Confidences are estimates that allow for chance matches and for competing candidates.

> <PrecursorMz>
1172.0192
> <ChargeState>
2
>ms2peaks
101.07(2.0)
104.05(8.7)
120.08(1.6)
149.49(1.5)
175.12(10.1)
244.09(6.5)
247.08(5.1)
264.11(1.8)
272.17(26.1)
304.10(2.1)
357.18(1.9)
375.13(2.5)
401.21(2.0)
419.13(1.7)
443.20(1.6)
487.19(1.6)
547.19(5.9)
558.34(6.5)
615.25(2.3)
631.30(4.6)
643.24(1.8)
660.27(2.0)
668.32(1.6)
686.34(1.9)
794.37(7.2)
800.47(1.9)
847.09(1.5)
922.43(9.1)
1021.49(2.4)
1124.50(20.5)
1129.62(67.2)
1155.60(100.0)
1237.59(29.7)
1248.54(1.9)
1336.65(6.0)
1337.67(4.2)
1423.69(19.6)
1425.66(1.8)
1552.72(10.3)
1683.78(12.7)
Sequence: GDMDQIMESVLCVQYTEEPR
Confidence: almost certain
Mods: none
Molecular formula: C97H155N25O36S3
Calculated mass: 2342.0229 Da
Mass error: +0.4 ppm
Bond coverage: 16 of 19
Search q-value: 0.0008
Source protein: DnaJ homolog subfamily C member 9 (DNAJC9, Q8WXX5)
Precursor neutral mass: 2342.024 Da
Residues whose order the peaks leave open: G1-M3, T16-E17
Ions assigned: y1 = 175.12, y2 = 272.17, y3 = 401.21, y5 = 631.30, y6 = 794.37, y7 = 922.43, y8 = 1021.49, y9 = 1124.50, y10 = 1237.59, y11 = 1336.65, y12 = 1423.69, y13 = 1552.72, y14 = 1683.78, b3 = 304.10, b4 = 419.13, b5 = 547.19, b6 = 660.27, b6-NH3 = 643.24, int(DQ) = 244.09, int(DM) = 247.08, int(DQI) = 357.18, int(MDQ) = 375.13, Imm-Q = 101.07, Imm-M = 104.05

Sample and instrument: The sample under study is from Homo sapiens. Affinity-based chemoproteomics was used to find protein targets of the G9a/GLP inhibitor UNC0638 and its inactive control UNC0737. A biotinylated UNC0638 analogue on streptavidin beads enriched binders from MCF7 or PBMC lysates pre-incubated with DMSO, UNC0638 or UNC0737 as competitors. Conditions of this sample: strain: MCF7; material: whole cell lysate; extract: affinity pull-down on immobilised UNC0965 (biotinylated UNC0638). Digest: trypsin. Acquisition was done on Q Exactive. These are deconvoluted peaks, so an ion of higher charge, the precursor included, can appear at its 1+ m/z.